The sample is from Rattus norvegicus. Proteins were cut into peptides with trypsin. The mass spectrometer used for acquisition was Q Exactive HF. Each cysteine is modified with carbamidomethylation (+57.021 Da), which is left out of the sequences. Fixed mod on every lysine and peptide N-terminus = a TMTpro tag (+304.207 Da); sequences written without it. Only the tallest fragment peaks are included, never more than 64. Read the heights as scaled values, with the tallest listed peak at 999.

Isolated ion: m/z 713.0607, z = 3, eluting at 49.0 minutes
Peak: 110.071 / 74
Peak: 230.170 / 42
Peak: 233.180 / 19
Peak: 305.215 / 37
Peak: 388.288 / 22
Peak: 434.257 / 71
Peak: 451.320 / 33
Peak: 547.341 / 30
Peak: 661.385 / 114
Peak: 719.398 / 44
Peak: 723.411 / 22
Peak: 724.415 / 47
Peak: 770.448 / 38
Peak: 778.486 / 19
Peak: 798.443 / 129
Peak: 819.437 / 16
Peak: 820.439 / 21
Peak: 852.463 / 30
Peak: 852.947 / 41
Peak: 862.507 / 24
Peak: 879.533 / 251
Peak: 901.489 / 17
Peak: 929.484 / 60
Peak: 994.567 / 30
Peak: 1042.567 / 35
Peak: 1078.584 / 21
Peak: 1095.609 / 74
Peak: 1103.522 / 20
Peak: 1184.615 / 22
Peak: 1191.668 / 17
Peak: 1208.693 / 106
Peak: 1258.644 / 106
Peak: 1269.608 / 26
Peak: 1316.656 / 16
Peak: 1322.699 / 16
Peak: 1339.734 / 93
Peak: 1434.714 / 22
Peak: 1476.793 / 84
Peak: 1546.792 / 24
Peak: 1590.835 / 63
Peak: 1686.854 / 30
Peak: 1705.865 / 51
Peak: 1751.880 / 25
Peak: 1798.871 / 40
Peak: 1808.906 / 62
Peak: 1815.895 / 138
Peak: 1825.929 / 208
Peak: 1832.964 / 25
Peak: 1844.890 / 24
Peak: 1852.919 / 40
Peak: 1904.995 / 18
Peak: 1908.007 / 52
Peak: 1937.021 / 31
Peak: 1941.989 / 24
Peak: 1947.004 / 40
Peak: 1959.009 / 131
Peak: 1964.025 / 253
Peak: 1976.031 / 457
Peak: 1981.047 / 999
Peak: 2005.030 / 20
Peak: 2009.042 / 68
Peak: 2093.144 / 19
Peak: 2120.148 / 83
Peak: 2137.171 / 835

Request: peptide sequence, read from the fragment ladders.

The precursor ion (m/z 713.0607, charge 3+) has a neutral mass of 2136.160 Da.

y fragments, read from the C-terminus, starting with one water and one proton (19.018):
y1 451.320: +432.302 = K(+304.21)
y(n) 778.486: +327.166 = unidentified residues
y(n) 879.533: +101.047 = T
y(n) 994.567: +115.034 = D
y(n) 1095.609: +101.042 = T
y(n) 1208.693: +113.084 = L/I
y(n) 1339.734: +131.041 = M
y(n) 1476.793: +137.059 = H
y(n) 1590.835: +114.042 = N
Taking the last y ion from MH+ leaves 546.33 = possibly E + L/I, after taking off the terminal +304.21

b series (read from the N-terminus; start 1.007, a proton):
b1 434.257: +433.250 = E with the terminal +304.21
b2 547.341: +113.084 = L/I
b3 661.385: +114.044 = N
b4 798.443: +137.058 = H
b5 929.484: +131.041 = M
b6 1042.567: +113.083 = L/I
b8 1258.644: +216.077 = possibly D + T, or E + S
b(n) 1686.854: +428.210 = unidentified residues
Last b ion to MH+ minus water: 432.30 = K(+304.21)

What the steps support is ELNHMLTDT(327.166 Da)K; they leave the rest open. Mass does not tell L from I, so L stands for either.

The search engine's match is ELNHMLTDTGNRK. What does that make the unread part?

- GNR: calculated 327.166, observed 327.166
Calculated mass 2136.161 Da; observed 2136.160 Da.

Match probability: 0.99
Fragment annotation:
| m/z | ion |
|---|---|
| 451.320 | y1+ |
| 778.486 | y4+ |
| 879.533 | y5+ |
| 994.567 | y6+ |
| 1095.609 | y7+ |
| 1208.693 | y8+ |
| 1339.734 | y9+ |
| 1476.793 | y10+ |
| 1590.835 | y11+ |
| 852.463 | y12++ |
| 434.257 | b1+ |
| 547.341 | b2+ |
| 661.385 | b3+ |
| 798.443 | b4+ |
| 929.484 | b5+ |
| 1042.567 | b6+ |
| 1258.644 | b8+ |
| 1686.854 | b12+ |
| 862.507 | y5-NH3+ |
| 1078.584 | y7-NH3+ |
| 1191.668 | y8-NH3+ |
| 1322.699 | y9-NH3+ |
| 770.448 | a4+ |
| 901.489 | a5+ |
| 2137.171 | p+ |
| 110.071 | immonium H |
| 305.215 | tag ion |